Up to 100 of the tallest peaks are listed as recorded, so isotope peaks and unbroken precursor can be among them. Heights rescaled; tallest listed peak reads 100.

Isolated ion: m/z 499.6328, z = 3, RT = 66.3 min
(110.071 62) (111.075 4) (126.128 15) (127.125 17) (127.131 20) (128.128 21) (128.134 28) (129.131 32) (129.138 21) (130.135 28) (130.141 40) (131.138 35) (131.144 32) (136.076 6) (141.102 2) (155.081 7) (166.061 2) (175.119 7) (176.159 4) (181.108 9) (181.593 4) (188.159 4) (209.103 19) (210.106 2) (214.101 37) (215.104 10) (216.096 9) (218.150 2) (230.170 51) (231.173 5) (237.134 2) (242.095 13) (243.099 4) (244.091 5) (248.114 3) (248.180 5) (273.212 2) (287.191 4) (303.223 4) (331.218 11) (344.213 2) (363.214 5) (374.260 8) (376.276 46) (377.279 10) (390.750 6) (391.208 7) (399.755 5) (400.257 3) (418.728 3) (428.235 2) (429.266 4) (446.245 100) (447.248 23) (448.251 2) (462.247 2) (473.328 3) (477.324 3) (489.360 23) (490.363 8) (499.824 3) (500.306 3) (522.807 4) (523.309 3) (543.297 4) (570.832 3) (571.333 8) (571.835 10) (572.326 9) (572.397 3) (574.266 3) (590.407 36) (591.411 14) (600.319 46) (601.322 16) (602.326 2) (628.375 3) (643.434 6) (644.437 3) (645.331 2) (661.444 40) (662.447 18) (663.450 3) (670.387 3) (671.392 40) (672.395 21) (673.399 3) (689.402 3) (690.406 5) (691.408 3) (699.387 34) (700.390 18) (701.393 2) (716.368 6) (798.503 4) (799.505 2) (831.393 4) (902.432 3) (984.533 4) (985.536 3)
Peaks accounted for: 376.276 (y1 +K(+229.16)), 489.360 (y2 +L), 590.407 (y3 +T), 661.444 (y4 +A), 798.503 (y5 +H), 399.755 (y5^2), 331.218 (b1 +(+229.16)-T), 446.245 (b2 +D), 543.297 (b3 +P), 600.319 (b4 +G), 699.387 (b5 +V), 418.728 (b6^2 +H), 572.397 (y3-H2O), 287.191 (y3-NH3^2), 643.434 (y4-H2O), 390.750 (y5-H2O^2), 428.235 (b2-H2O), 303.223 (a1), 572.326 (a4), 671.392 (a5), 155.081 (internal PG), 181.108 (internal HA-CO), 209.103 (internal HA), 237.134 (internal VH), 391.208 (internal PGVH), 462.247 (internal PGVHA), 110.071 (immonium H), 230.170 (whole tag), 126.128 (reporter), 127.125 (reporter), 127.131 (reporter), 128.128 (reporter), 128.134 (reporter), 129.131 (reporter), 129.138 (reporter), 130.135 (reporter), 130.141 (reporter), 131.138 (reporter), 131.144 (reporter), 111.075 (immonium H isotope), 210.106 (internal HA isotope), 231.173 (whole tag isotope), 377.279 (y1 isotope), 400.257 (y5^2 isotope), 447.248 (b2 isotope), 448.251 (b2 2nd isotope), 490.363 (y2 isotope), 591.411 (y3 isotope), 601.322 (b4 isotope), 602.326 (b4 2nd isotope), 644.437 (y4-H2O isotope), 662.447 (y4 isotope), 663.450 (y4 2nd isotope), 672.395 (a5 isotope), 673.399 (a5 2nd isotope), 700.390 (b5 isotope), 701.393 (b5 2nd isotope), 799.505 (y5 isotope)
Proposed peptide: (+229.16)-TDPGVHATLK(+229.16) - firm, 99%
Precursor mass error: +0.1 ppm
Intensity explained: 82%
Backbone bonds with an ion: 9 of 9
Neutral mass: 1495.877 Da
Order not fixed by the main ion series: none

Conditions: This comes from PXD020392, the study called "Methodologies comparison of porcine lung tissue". Source organism: Sus scrofa domesticus. Experimental condition: material: lung tissue; tmt mix: control and hydrogen sulfide inhalation lung samples; fraction: fraction 4. The enzyme used for digestion was trypsin. Note that the data were acquired on Orbitrap Fusion Lumos with HCD fragmentation.